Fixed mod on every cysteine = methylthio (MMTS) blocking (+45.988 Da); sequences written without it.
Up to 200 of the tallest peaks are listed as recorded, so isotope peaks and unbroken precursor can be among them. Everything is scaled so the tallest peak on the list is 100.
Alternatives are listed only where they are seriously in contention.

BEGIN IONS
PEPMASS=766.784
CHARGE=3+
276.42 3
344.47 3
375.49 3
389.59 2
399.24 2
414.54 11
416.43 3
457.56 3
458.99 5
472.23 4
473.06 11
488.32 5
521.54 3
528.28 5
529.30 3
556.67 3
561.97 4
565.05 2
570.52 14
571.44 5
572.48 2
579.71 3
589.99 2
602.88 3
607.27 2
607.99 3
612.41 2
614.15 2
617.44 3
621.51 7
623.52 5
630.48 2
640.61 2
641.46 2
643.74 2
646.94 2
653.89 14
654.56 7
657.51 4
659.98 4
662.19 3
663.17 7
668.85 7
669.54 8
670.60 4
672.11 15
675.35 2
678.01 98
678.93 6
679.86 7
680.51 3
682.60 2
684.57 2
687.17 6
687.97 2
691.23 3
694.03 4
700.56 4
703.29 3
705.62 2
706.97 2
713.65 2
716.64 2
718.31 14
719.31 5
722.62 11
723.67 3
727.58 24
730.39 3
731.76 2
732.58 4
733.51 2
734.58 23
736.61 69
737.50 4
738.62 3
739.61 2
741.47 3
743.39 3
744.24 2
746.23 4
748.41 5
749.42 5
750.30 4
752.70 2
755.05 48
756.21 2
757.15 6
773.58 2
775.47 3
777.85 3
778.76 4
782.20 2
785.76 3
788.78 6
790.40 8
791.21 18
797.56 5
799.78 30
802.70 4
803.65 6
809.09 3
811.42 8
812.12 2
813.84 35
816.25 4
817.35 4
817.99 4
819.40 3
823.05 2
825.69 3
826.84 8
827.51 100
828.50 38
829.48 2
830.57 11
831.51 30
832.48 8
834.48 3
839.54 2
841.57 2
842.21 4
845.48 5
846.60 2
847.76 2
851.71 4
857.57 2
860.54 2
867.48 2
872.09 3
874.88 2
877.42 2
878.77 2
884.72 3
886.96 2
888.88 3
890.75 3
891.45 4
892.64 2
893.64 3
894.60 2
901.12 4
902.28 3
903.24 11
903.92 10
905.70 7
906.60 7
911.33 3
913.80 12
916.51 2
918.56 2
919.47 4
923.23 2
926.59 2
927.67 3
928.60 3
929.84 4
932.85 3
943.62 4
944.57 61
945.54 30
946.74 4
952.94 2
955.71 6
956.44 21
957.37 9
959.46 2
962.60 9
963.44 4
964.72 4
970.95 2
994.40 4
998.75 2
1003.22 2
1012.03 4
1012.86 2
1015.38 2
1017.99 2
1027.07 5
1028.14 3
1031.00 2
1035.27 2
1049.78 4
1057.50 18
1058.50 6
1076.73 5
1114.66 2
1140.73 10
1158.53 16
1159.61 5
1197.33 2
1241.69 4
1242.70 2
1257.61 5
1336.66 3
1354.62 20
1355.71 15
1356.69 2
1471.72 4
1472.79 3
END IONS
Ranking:
  FKVPFVLLPVTTEPLEVLEK [0.99]
Mods: none; Calculated mass: 2297.3287 Da; Source protein: Glucosidase II subunit alpha (BEMITA_LOCUS746, A0A9N9ZWV3); Order not shown by the fragments: F1-V3, F5-V6, L15-E16, V17-K20
Assigned peaks: y(4)+ = 488.32, y(6)+ = 730.39, y(7)+ = 827.51, y(8)+ = 956.44, y(9)+ = 1057.50, y(10)+ = 1158.53, y(11)+ = 1257.61, y(12)+ = 1354.62, y(12)++ = 678.01, y(13)++ = 734.58, y(14)++ = 791.21, y(16)++ = 913.80, y(17)++ = 962.60, b(4)+ = 472.23, b(6)+ = 718.31, b(7)+ = 831.51, b(8)+ = 944.57, b(8)++ = 473.06, b(10)+ = 1140.73, b(11)+ = 1241.69, b(12)++ = 672.11, b(13)+ = 1471.72, b(13)++ = 736.61, b(13)-H2O++ = 727.58, b(6)+ iso1 = 719.31, y(7)+ iso1 = 828.50, b(7)+ iso1 = 832.48, b(8)+ iso1 = 945.54, y(8)+ iso1 = 957.37, y(9)+ iso1 = 1058.50, y(10)+ iso1 = 1159.61, b(11)+ iso1 = 1242.70, y(12)+ iso1 = 1355.71, b(13)+ iso1 = 1472.79

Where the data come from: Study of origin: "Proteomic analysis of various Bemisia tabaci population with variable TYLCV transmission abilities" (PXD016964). Species sampled: Bemisia tabaci. The sample: material: whole adult insects; medium: cotton seedlings. Proteins were subjected to digestion with trypsin. Measured on LTQ Orbitrap Velos. The fragment scans are low resolution (about ±0.5 m/z).